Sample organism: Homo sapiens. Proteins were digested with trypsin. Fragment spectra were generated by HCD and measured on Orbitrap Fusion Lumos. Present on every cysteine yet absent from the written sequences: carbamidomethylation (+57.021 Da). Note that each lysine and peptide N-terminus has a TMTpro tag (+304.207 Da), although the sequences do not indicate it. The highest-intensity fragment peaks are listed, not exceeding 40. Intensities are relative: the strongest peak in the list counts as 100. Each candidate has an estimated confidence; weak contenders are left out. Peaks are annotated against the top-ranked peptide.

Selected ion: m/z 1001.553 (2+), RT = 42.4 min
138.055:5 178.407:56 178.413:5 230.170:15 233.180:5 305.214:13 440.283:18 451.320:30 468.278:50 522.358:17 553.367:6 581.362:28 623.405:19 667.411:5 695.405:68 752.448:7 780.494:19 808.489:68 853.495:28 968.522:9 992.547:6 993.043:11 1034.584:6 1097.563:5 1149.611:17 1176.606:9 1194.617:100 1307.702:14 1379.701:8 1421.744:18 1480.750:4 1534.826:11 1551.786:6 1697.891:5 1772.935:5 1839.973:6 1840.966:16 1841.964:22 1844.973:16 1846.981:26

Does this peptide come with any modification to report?
No reportable modification.

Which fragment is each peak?
305.214: intact tag
440.283: a1
451.320: y1
468.278: b1
522.358: y2
553.367: a2
581.362: b2
623.405: y3
667.411: a3
695.405: b3
752.448: y4
780.494: a4
808.489: b4
853.495: y5
968.522: y6
992.547: precursor-H2O 2+
993.043: precursor-NH3 2+
1034.584: b6
1097.563: y7
1149.611: b7
1176.606: y8-H2O
1194.617: y8
1307.702: y9
1379.701: b9
1421.744: y10
1480.750: b10
1534.826: y11
1551.786: b11

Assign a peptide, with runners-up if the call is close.
YINLPEDTETAK (0.99)